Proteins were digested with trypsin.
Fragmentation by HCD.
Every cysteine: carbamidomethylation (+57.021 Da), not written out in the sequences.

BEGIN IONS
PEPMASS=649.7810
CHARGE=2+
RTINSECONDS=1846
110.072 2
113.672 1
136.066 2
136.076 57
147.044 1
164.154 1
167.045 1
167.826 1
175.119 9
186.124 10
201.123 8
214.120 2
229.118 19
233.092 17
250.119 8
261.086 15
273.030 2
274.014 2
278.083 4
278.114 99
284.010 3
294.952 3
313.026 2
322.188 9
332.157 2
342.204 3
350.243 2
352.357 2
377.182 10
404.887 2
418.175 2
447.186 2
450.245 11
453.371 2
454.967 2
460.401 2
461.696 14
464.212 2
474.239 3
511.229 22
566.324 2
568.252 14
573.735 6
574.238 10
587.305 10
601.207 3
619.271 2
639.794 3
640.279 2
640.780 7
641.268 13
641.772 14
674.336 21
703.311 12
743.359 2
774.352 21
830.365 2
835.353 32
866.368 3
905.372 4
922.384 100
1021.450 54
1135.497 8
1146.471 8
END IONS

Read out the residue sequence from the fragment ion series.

The precursor is at m/z 649.7810, its charge is 2+, and its neutral mass is 1297.547 Da.

y ladder as read from the C-terminus, with water plus a proton (19.018) as the base:
y1 175.119: +156.101 = R
y2 322.188: +147.069 = F
y 835.353: +513.165 = an unread stretch
y 922.384: +87.031 = S
y 1021.450: +99.066 = V
y 1135.497: +114.047 = N
From the final y ion to the full peptide (MH+): 163.06 = Y

b ions, from the N-terminus, starting at a proton (1.007):
b2 278.114: +277.107 = a gap, perhaps N + Y
b3 377.182: +99.068 = V
b4 464.212: +87.030 = S

Putting the steps together: YNVS{513.165}FR. This is not a full sequence.

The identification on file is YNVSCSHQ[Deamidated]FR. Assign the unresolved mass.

C[Carbamidomethyl]SHQ[Deamidated] accounts for the 513.165 gap (calc. 513.164).
Calculated mass 1297.551 Da; observed 1297.547 Da.

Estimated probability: 0.99
Identified fragments: [(175.119, "y1 +R"), (322.188, "y2 +F"), (835.353, "y6"), (418.175, "y6^2+"), (922.384, "y7 +S"), (461.696, "y7^2+"), (1021.450, "y8 +V"), (511.229, "y8^2+"), (1135.497, "y9 +N"), (568.252, "y9^2+"), (278.114, "b2 +YN"), (377.182, "b3 +V"), (464.212, "b4 +S"), (261.086, "b2-17"), (447.186, "b4-17"), (250.119, "a2"), (640.780, "precursor-18^2+"), (641.268, "precursor-17^2+"), (186.124, "internal NV-28"), (214.120, "internal NV"), (110.072, "immonium H"), (136.076, "immonium Y"), (641.772, "precursor-17^2+ 13C")]